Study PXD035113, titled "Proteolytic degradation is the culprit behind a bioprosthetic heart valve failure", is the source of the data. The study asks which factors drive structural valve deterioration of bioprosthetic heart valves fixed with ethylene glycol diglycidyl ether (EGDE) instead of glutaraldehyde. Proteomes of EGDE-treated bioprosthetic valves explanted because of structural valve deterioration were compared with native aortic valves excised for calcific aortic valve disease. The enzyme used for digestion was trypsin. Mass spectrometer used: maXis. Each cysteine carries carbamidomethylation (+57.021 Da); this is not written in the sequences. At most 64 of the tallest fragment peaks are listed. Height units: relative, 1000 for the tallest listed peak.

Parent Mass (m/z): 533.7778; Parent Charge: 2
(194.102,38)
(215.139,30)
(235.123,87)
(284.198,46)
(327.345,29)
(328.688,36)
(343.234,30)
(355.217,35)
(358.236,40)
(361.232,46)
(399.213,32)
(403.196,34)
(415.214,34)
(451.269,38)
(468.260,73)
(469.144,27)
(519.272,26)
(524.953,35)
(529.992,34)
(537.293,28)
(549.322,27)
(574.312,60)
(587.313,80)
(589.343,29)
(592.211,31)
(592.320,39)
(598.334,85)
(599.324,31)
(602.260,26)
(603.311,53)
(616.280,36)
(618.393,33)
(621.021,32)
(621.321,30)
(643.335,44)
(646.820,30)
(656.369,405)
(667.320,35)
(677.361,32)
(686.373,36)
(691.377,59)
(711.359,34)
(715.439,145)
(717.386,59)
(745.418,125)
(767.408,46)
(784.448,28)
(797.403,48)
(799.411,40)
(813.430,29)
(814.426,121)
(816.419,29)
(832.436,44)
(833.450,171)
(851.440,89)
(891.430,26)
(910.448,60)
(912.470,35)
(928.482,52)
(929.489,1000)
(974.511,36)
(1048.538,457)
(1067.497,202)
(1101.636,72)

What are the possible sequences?
HPSFFLYR, 98%

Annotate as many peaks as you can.
mz,ion
929.489,y7
745.418,y5
814.426,y6-18
235.123,b2
598.334,y4
832.436,y6
451.269,y3
616.280,b5
912.470,y7-17
711.359,b6-18

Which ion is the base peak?
The ion observed at m/z 929.489 is y7. It represents the last 7 residues (PSFFLYR), charge 1+.

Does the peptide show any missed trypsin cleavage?
Count: 0.

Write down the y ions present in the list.
y3, y4, y5, y6 and y7.

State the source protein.
Cathepsin S (CTSS, P25774), residues 256 to 263.